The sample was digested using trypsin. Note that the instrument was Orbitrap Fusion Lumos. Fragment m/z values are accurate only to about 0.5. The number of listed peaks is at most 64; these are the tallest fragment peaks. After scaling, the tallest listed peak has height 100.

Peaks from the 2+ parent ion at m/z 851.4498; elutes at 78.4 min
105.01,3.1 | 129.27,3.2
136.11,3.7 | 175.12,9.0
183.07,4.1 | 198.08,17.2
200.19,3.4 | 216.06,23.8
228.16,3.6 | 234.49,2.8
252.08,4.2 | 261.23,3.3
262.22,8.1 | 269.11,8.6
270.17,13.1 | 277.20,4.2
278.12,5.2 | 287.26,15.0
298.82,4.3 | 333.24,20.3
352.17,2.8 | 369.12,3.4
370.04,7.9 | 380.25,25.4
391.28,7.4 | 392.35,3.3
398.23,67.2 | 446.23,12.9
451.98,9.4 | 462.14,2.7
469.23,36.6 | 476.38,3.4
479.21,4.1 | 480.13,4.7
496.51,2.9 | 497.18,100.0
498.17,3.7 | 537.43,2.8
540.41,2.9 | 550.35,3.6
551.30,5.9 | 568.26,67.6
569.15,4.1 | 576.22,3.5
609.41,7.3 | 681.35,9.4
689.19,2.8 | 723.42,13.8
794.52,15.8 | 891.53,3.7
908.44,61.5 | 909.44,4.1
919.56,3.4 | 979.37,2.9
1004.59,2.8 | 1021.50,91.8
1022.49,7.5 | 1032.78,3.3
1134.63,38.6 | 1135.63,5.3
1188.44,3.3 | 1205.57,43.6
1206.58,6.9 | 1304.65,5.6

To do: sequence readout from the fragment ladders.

For the precursor at m/z 851.4498 in charge state 2+, the neutral mass is 1700.885 Da.

Starting from water plus a proton (19.018), the y series reads from the C-terminus:
y1 175.12: +156.10 = R
y2 262.22: +87.10 = S
y3 333.24: +71.02 = A
y4 446.23: +112.99 = L/I
y5 609.41: +163.18 = Y
y6 723.42: +114.01 = N
y8 908.44: +185.02 = a gap that fits A + N, or G + K/Q (order open)
y9 1021.50: +113.06 = L/I
y10 1134.63: +113.13 = L/I
y11 1205.57: +70.94 = A
y12 1304.65: +99.08 = V
What is left from the last y ion to MH+: 397.24 = an unresolved gap

b fragments, read from the N-terminus, starting with one proton (1.007):
b? 183.07: +182.06 = an unresolved gap
b? 270.17: +87.10 = S
b? 398.23: +128.06 = K/Q
b? 497.18: +98.95 = V
b? 568.26: +71.08 = A
b? 681.35: +113.09 = L/I

Sequence with mass gaps: {182.06}S(K/Q)VALL{185.02}NYLASR. I and L are not distinguished.

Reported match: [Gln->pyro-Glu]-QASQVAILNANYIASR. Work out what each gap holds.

182.06 = [Gln->pyro-Glu]-QA (calculated 182.069)
185.02 = NA (calculated 185.080)
Whole peptide: calculated 1700.885 Da, measured 1700.885.

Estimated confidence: firm
Explained peaks:
497.18,b5+
1021.50,y9+
568.26,b6+
398.23,b4+
908.44,y8+
1205.57,y11+
1134.63,y10+
469.23,a5+
380.25,b4-H2O+
333.24,y3+
794.52,y7+ or b8+
723.42,y6+
270.17,b3+
446.23,y4+
681.35,b7+
175.12,y1+
262.22,y2+
1022.49,y9+ isotope
609.41,y5+
1206.58,y11+ isotope
551.30,b6-NH3+
1304.65,y12+
1135.63,y10+ isotope
480.13,b5-NH3+
252.08,b3-H2O+
569.15,b6+ isotope
479.21,b5-H2O+
183.07,b2+
909.44,y8+ isotope
498.17,b5+ isotope
136.11,immonium Y
550.35,b6-H2O+
540.41,a6+
1004.59,y9-NH3+